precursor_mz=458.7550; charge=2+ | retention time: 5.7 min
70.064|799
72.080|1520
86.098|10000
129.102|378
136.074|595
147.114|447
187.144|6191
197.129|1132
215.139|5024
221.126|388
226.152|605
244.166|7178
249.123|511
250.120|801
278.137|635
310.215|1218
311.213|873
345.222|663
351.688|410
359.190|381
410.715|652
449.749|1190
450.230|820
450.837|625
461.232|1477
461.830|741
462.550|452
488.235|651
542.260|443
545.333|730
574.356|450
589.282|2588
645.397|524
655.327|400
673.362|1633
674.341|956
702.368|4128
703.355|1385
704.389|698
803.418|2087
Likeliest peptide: ITLTEDPK, about even / LTLTEDPK, about even
The I/L forms fit the peaks equally well.
Precursor neutral mass: 915.495 Da
Explained peaks, assuming the first: 70.06 -> imm(P), 86.10 -> imm(L/I), 129.10 -> y(1)-H2O, 147.11 -> y(1), 187.14 -> a(2), 197.13 -> b(2)-H2O, 215.14 -> b(2), 244.17 -> y(2), 310.22 -> b(3)-H2O, 351.69 -> y(6)²⁺, 359.19 -> y(3), 449.75 -> p-H2O²⁺, 488.24 -> y(4), 589.28 -> y(5), 655.33 -> b(6)-H2O, 702.37 -> y(6), 803.42 -> y(7)

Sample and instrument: Species sampled: Pseudomonas putida KT2440. Experimental condition: strain: KT2440; material: cell pellet; time: 10 hours. The proteins had been digested by trypsin. Analysis was carried out on 6550 iFunnel Q-TOF LC/MS.